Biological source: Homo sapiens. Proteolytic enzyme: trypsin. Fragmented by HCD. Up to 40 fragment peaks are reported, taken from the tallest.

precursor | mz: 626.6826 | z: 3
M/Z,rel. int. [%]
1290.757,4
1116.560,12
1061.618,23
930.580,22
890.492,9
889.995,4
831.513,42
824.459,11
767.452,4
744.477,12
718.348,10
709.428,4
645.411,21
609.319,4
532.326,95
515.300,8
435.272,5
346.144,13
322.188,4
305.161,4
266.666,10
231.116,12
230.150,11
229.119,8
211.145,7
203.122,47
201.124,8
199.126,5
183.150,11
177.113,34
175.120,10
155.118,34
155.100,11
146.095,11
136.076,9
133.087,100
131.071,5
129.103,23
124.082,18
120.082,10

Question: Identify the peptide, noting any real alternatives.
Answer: VMDLETKMVSVLPIFR (99%)

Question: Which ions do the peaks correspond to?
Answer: 175.120: y_1 +R, 322.188: y_2 +F, 435.272: y_3 +I, 532.326: y_4 +P, 266.666: y_4²⁺, 645.411: y_5 +L, 744.477: y_6 +V, 831.513: y_7 +S, 930.580: y_8 +V, 1061.618: y_9 +M, 1290.757: y_11 +TK, 824.459: y_14²⁺ +DLE, 231.116: b_2 +VM, 346.144: b_3 +D, 305.161: y_2-NH3, 515.300: y_4-NH3, 203.122: a_2, 183.150: internal LP-CO, 201.124: internal DL-CO, 211.145: internal LP, 229.119: internal DL, 230.150: internal TK, 120.082: immonium F

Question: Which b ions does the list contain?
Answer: b2 and b3.

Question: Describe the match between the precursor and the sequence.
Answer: That is an error of +5.6 ppm, since the calculated m/z is 626.6791.